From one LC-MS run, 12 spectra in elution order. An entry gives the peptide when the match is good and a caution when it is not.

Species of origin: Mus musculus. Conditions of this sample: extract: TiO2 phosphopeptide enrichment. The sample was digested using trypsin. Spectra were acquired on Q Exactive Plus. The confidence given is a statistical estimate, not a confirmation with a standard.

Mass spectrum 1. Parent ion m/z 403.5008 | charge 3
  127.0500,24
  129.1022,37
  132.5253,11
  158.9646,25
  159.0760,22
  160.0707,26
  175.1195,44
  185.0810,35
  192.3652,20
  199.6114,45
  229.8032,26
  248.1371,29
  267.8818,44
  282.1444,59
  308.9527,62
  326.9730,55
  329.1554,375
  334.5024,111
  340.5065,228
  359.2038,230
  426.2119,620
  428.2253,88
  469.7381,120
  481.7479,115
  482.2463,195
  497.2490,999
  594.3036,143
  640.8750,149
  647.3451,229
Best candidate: GDRPPC(cam)S(ph)PSR (confidence 0.98)
Precursor mass error: +0.0 ppm; Taxon: Mus musculus; Residues whose order the peaks leave open: G1-R3, P5-S7, P8-S9
Annotated peaks:
- y1, 175.1195
- b3, 329.1554
- y3, 359.2038
- b4, 426.2119
- y4-H3PO4, 428.2253
- y8-H3PO4^2, 469.7381

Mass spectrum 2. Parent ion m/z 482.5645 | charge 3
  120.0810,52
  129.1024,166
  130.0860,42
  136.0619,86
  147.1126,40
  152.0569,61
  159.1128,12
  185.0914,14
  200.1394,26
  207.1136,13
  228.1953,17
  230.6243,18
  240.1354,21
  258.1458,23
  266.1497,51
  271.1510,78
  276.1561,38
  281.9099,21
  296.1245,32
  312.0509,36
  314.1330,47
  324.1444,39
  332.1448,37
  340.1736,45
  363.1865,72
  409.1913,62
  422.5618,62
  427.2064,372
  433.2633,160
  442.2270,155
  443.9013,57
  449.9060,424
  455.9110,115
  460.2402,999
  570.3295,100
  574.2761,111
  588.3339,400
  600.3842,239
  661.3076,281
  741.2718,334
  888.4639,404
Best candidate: RNS(ph)SFSVKPSEK (confidence 0.60) or RNSS(ph)FSVKPSEK (confidence 0.40)
Taxon: Mus musculus
Annotated peaks, assuming the first:
- imm(F), 120.0810
- y1-H2O, 129.1024
- y1-NH3, 130.0860
- y1, 147.1126
- internal PS, 185.0914
- y4^2, 230.6243
- y2-H2O, 258.1458
- b2, 271.1510
- y2, 276.1561
- internal PSE-H2O, 296.1245
- internal PSE, 314.1330
- b3-H3PO4, 340.1736
- y3, 363.1865
- b4-H3PO4, 427.2064
- y4-H2O, 442.2270
- p-H3PO4^3, 449.9060
- y4, 460.2402
- y5-H2O, 570.3295
- b5-H3PO4, 574.2761
- y5, 588.3339
- b6-H3PO4, 661.3076
- b6-H2O, 741.2718
- b8-H3PO4, 888.4639

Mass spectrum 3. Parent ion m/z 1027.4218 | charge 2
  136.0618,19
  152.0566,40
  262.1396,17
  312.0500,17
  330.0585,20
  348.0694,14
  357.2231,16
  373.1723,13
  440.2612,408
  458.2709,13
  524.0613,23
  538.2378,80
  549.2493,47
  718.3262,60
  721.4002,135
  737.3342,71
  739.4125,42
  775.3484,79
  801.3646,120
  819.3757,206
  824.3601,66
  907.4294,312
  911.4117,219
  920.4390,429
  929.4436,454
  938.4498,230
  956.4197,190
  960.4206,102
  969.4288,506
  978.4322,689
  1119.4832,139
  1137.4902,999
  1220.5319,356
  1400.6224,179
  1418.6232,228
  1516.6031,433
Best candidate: SRLT(ph)PTT(ph)PESSSTGTEDK (confidence 0.40) or SRLT(ph)PT(ph)TPESSSTGTEDK (confidence 0.35) or S(ph)RLTPTT(ph)PESSSTGTEDK (confidence 0.10) or SRLT(ph)PTTPES(ph)SSTGTEDK (confidence 0.05)
Taxon: Mus musculus
Annotated peaks, assuming the first:
- y2, 262.1396
- b3, 357.2231
- y3-H2O, 373.1723
- b4-H3PO4, 440.2612
- b4, 538.2378
- y5, 549.2493
- b6-H2O, 718.3262
- y7, 737.3342
- b7-H3PO4, 819.3757
- y8, 824.3601
- p-H3PO4^2, 978.4322
- y11-H2O, 1119.4832
- y11, 1137.4902
- y12-H3PO4, 1220.5319
- y14-H3PO4, 1418.6232
- y14, 1516.6031

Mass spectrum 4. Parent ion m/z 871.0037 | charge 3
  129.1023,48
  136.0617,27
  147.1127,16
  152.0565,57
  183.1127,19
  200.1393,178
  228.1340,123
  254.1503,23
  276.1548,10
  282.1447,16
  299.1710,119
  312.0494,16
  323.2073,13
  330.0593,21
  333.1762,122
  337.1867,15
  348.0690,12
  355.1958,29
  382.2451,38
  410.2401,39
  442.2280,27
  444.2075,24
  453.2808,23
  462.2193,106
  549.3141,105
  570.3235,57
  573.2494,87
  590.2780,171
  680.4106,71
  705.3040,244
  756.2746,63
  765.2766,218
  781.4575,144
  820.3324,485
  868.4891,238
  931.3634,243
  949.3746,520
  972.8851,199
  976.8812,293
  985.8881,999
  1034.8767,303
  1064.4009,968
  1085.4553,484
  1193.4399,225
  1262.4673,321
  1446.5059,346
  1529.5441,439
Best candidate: NLAKPGVTSTS(ph)DS(ph)EDEDDQEGEK (confidence 0.35) or NLAKPGVTST(ph)S(ph)DSEDEDDQEGEK (confidence 0.30) or NLAKPGVTST(ph)SDS(ph)EDEDDQEGEK (confidence 0.20) or NLAKPGVTS(ph)TS(ph)DSEDEDDQEGEK (confidence 0.10)
Taxon: Mus musculus
Annotated peaks, assuming the first:
- y1-H2O, 129.1023
- y1, 147.1127
- a2, 200.1393
- b2, 228.1340
- b5-NH3^2, 254.1503
- y2, 276.1548
- b3-NH3, 282.1447
- b3, 299.1710
- y3, 333.1762
- internal PGVT, 355.1958
- internal KPGV, 382.2451
- b4-NH3, 410.2401
- internal PGVTS, 442.2280
- y4-H2O, 444.2075
- y4, 462.2193
- y5-NH3, 573.2494
- y5, 590.2780
- b7, 680.4106
- y6, 705.3040
- b8, 781.4575
- y7, 820.3324
- b9, 868.4891
- y8-H2O, 931.3634
- y8, 949.3746
- y9, 1064.4009
- y10, 1193.4399
- y11-H3PO4, 1262.4673

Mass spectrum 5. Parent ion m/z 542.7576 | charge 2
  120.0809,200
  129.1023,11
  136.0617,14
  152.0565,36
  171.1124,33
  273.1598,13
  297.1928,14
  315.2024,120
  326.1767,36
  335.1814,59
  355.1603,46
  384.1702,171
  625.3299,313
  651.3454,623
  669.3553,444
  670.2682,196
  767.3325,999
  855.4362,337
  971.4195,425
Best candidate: IGFPSTS(ph)PAK (confidence 0.75) or IGFPS(ph)TSPAK (confidence 0.15) or IGFPST(ph)SPAK (confidence 0.10)
Taxon: Mus musculus
Annotated peaks, assuming the first:
- imm(F), 120.0809
- y1-H2O, 129.1023
- b2, 171.1124
- y3-H2O, 297.1928
- y3, 315.2024
- y7-H3PO4^2, 335.1814
- y7^2, 384.1702
- y7-H3PO4, 669.3553
- y7, 767.3325
- y9, 971.4195

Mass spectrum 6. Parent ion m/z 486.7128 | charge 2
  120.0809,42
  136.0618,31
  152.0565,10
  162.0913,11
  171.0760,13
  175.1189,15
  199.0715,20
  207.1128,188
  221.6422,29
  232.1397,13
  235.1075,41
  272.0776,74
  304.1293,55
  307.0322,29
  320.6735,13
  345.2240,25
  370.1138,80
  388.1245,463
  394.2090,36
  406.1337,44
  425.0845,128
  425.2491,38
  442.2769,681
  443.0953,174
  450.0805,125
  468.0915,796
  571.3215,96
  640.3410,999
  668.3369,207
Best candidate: SFS(ph)EPLGR (confidence 0.99)
Precursor mass error: -0.3 ppm; Taxon: Mus musculus; Residues whose order the peaks leave open: S1-F2
Annotated peaks:
- imm(F), 120.0809
- y1, 175.1189
- a2, 207.1128
- y4^2, 221.6422
- y2, 232.1397
- b2, 235.1075
- b3-H3PO4, 304.1293
- y6-H3PO4^2, 320.6735
- y3, 345.2240
- y7-H3PO4^2, 394.2090
- y4-NH3, 425.2491
- y4, 442.2769
- y5, 571.3215
- y6-H3PO4, 640.3410

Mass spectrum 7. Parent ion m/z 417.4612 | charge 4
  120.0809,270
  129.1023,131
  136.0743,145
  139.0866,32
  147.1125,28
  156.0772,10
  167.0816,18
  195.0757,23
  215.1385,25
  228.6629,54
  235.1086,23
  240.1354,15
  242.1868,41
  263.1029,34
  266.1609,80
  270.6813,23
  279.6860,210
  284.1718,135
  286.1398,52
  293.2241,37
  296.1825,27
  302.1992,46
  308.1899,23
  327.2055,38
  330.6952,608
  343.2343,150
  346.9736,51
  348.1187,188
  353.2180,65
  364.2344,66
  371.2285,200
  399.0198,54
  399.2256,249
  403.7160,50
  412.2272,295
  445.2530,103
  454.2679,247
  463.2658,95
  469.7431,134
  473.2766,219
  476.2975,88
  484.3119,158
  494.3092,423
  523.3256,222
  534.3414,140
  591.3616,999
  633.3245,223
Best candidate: LKELFDYS(ph)PPLHK (confidence 0.99)
Precursor mass error: -0.6 ppm; Taxon: Mus musculus; Residues whose order the peaks leave open: L1-K2, F5-S8, P10-L11
Annotated peaks:
- imm(F), 120.0809
- y1-H2O, 129.1023
- imm(Y), 136.0743
- y1, 147.1125
- internal FD-CO, 235.1086
- b2, 242.1868
- internal FD, 263.1029
- y2-H2O, 266.1609
- y2, 284.1718
- y5^2, 296.1825
- y6-H3PO4^2, 330.6952
- a3, 343.2343
- b3-H2O, 353.2180
- b3, 371.2285
- y7-H3PO4^2, 412.2272
- internal PPLH, 445.2530
- y8-H3PO4^2, 469.7431
- y4-H2O, 476.2975
- b4, 484.3119
- y4, 494.3092
- y5, 591.3616

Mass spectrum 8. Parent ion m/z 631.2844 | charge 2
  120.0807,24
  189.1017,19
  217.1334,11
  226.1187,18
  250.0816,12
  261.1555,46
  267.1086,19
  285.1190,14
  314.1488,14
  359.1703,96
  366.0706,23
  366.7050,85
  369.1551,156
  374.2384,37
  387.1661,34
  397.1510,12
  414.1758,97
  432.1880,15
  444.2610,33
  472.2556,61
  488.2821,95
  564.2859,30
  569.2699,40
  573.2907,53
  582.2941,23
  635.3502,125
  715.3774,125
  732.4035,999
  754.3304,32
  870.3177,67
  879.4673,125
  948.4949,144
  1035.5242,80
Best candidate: QSS(ph)FPFNLNK (confidence 0.70) or QS(ph)SFPFNLNK (confidence 0.25)
Taxon: Mus musculus
Annotated peaks, assuming the first:
- imm(F), 120.0807
- y2, 261.1555
- b3-H3PO4, 285.1190
- internal PFN, 359.1703
- b3-NH3, 366.0706
- y6^2, 366.7050
- y3, 374.2384
- b4-H3PO4, 432.1880
- internal PFNL, 472.2556
- y4, 488.2821
- p-H3PO4^2, 582.2941
- y5, 635.3502
- y6-NH3, 715.3774
- y6, 732.4035
- b7-H2O, 870.3177
- y7, 879.4673
- y8-H3PO4, 948.4949
- y9-H3PO4, 1035.5242

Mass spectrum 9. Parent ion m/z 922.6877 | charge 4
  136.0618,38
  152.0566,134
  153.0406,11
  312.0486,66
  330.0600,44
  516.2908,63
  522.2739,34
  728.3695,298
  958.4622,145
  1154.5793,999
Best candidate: SLPVHTS(ph)PQNMLMFQQPEFQLPVTEPDINNR (confidence 0.40) or S(ph)LPVHTSPQNMLMFQQPEFQLPVTEPDINNR (confidence 0.15)
Annotated peaks, assuming the first:
- y4, 516.2908
- b10-H3PO4^2, 522.2739
- y6, 728.3695
- y8, 958.4622
- y10, 1154.5793

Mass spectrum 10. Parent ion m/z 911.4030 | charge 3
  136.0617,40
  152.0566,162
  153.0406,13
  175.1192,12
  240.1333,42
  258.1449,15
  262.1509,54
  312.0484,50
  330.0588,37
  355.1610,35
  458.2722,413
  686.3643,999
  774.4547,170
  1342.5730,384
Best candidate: ASVLQMDSSIFLDDDS(ph)NQPMPVSR (confidence 0.85)
Precursor mass error: +0.0 ppm; Residues whose order the peaks leave open: A1-V3, L4-Q18, P19-M20, P21-V22
Annotated peaks:
- y1, 175.1192
- b3-H2O, 240.1333
- b3, 258.1449
- y2, 262.1509
- y4, 458.2722
- y6, 686.3643
- y12-H3PO4, 1342.5730

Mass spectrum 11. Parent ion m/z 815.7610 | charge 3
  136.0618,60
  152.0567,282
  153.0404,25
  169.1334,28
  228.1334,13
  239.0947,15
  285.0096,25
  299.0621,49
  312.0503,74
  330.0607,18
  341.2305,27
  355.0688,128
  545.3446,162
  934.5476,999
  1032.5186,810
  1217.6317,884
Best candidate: ARLPSLS(ph)VQPVSNADWVWLVK (confidence 0.35) or ARLPS(ph)LSVQPVSNADWVWLVK (confidence 0.25)
Annotated peaks, assuming the first:
- internal VQ, 228.1334
- b3, 341.2305
- y4, 545.3446
- b9-H3PO4, 934.5476
- b9, 1032.5186
- y10, 1217.6317

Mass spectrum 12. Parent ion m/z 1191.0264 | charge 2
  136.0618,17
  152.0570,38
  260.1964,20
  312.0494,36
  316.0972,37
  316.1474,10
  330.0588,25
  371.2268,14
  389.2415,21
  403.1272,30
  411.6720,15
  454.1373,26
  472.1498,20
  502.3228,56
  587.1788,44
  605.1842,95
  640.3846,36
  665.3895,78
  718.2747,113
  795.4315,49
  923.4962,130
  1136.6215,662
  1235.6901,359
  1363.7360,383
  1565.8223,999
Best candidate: S(ph)MDSSDLSDGAVTLQEYLELK (confidence 0.40) or SMDS(ph)SDLSDGAVTLQEYLELK (confidence 0.30) or SMDSS(ph)DLSDGAVTLQEYLELK (confidence 0.25)
Taxon: Mus musculus
Annotated peaks, assuming the first:
- y2, 260.1964
- b3-H3PO4, 316.0972
- y3-H2O, 371.2268
- y3, 389.2415
- b4-H3PO4, 403.1272
- y4, 502.3228
- b6-H3PO4, 605.1842
- y5, 665.3895
- b7-H3PO4, 718.2747
- y9, 1136.6215
- y10, 1235.6901
- y12, 1363.7360
- y14, 1565.8223